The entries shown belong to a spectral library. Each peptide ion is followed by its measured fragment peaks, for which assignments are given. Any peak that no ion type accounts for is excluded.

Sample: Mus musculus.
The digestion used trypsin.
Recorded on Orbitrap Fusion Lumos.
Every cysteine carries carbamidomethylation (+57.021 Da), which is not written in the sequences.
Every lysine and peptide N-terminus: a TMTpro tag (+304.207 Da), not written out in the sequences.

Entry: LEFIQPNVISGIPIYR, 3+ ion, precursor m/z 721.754
120.081=100.0 <immonium F>
694.409=92.0 <b3>
805.456=62.7 <y7>
918.540=57.1 <y8>
305.214=46.4 <whole tag>
1228.703=44.8 <y11>
935.552=44.0 <b5>
718.428=43.8 <y6>
807.493=41.1 <b4>
418.298=35.3 <b1>
548.319=28.2 <y4>
175.119=24.3 <y1>
311.171=21.8 <internal PNV>
266.148=18.7 <y4-NH3^2+>
531.293=16.3 <y4-NH3>
136.076=15.9 <immonium Y>
666.415=14.6 <a3>
1017.608=12.9 <y9>
Confidence: confident, 99%

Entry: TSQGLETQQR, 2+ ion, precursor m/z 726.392
175.119=100.0 <y1>
532.283=80.9 <y4>
678.373=59.3 <b4>
305.214=45.3 <whole tag>
920.500=36.2 <b6>
286.151=33.7 <y2-NH3>
1046.521=32.5 <y9>
406.262=31.3 <b1>
831.432=30.2 <y7>
303.177=29.9 <y2>
791.457=28.5 <b5>
158.092=21.8 <y1-NH3>
959.490=18.7 <y8>
621.352=17.4 <b3>
661.323=16.0 <y5>
717.385=15.0 <parent-H2O^2+>
515.257=13.0 <y4-NH3>
763.458=12.3 <a5>
475.283=12.2 <b2-H2O>
Confidence: confident, 99%

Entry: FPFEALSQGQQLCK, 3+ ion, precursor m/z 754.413
451.320=100.0 <y1>
452.282=98.9 <b1>
896.482=53.0 <b5>
611.350=49.5 <y2>
825.445=44.0 <b4>
305.214=40.3 <whole tag>
120.080=37.8 <immonium F>
696.403=35.4 <b3>
724.434=26.5 <y3>
1009.567=16.9 <b6>
424.288=14.8 <a1>
216.097=14.7 <internal SQ>
835.467=9.6 <y4-NH3>
201.123=9.2 <internal LS>
374.171=7.4 <internal PFE>
186.087=7.2 <internal QG>
314.146=7.2 <internal QGQ>
852.493=6.6 <y4>
797.449=6.5 <a4>
668.409=6.4 <a3>
1096.601=6.2 <b7>
Confidence: confident, 99%